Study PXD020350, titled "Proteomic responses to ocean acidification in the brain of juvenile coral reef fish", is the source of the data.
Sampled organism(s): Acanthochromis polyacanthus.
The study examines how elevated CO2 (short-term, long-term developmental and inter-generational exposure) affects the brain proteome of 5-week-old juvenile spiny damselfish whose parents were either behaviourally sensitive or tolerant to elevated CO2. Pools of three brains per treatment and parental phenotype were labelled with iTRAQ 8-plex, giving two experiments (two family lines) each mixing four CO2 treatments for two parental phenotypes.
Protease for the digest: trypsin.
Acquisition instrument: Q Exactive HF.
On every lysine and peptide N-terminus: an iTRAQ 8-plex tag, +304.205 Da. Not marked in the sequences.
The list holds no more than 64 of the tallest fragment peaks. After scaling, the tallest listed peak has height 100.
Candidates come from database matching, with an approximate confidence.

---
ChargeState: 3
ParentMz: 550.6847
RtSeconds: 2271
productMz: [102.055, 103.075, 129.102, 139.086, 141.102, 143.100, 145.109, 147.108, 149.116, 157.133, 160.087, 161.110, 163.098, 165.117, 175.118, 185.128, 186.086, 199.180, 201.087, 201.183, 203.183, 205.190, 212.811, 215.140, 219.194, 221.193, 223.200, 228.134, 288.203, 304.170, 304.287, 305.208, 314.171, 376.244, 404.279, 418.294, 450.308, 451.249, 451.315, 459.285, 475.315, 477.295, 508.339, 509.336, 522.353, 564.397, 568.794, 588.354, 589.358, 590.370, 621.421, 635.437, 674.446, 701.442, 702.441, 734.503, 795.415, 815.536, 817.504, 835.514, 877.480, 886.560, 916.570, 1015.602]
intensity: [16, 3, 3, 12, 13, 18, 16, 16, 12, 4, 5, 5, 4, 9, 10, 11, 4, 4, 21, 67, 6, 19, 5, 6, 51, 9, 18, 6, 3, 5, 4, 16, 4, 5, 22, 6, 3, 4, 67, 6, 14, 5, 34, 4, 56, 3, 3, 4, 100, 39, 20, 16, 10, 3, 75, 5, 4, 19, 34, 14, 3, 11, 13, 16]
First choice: VANIIAELAK (confident)
Modifications: only the fixed ones
Elemental formula: C61[13C]14H132N18[15N]2O20
Error: -0.9 ppm
Intensity explained: 50%
Backbone bonds with an ion: 9 of 9
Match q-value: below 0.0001
Neutral mass: 1649.032 Da
Explained peaks: 451.315 y1 +K | 522.353 y2 +A | 635.437 y3 +L | 835.514 y5 +AE | 404.279 b1 +V | 475.315 b2 +A | 589.358 b3 +N | 702.441 b4 +I | 886.560 b6 +IA | 1015.602 b7 +E | 817.504 y5-H2O | 674.446 a4 | 157.133 int. IA-CO | 185.128 int. IA | 186.086 int. AN | 201.087 int. AE | 228.134 int. NI | 314.171 int. IAE | 102.055 imm E | 305.208 tag ion